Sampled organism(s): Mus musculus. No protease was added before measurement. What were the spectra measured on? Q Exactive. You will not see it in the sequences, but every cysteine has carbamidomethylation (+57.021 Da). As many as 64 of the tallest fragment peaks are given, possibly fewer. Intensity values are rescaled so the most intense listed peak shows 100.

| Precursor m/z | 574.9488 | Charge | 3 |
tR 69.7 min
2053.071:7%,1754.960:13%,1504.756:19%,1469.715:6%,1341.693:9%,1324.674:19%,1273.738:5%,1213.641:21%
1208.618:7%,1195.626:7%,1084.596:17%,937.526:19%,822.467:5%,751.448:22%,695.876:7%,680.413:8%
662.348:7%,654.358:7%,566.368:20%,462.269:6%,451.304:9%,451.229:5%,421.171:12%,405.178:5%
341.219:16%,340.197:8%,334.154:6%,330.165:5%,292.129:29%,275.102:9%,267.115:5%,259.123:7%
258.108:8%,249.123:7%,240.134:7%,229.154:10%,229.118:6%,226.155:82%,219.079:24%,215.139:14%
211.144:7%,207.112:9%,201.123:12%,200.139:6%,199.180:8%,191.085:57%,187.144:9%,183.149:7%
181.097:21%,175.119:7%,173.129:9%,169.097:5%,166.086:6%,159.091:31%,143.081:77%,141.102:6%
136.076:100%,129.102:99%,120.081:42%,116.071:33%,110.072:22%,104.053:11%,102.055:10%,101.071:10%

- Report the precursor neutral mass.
  It is 1721.825 Da, since (m/z − 1.00728) × 3 gives that value.

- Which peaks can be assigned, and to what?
  116.071 -> y1; 341.219 -> y3; 566.368 -> y5; 680.413 -> y6; 751.448 -> y7; 937.526 -> y8; 1084.596 -> y9; 1213.641 -> y10; 1341.693 -> y11; 1504.756 -> y12; 219.079 -> b2; 226.155 -> y2-H2O; 451.304 -> y4-H2O; 1195.626 -> y10-H2O; 1324.674 -> y11-NH3; 662.348 -> y11-H2O++; 191.085 -> a2; 258.108 -> internal-QE; 292.129 -> internal-YQ; 334.154 -> internal-FW; 340.197 -> internal-NPK; 405.178 -> internal-QEF; 421.171 -> internal-YQE; 101.071 -> Imm-Q; 102.055 -> Imm-E; 104.053 -> Imm-M; 120.081 -> Imm-F; 136.076 -> Imm-Y; 159.091 -> Imm-W

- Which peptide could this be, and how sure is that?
  SMYQEFWANPKPKP
Assignment confidence: 0.99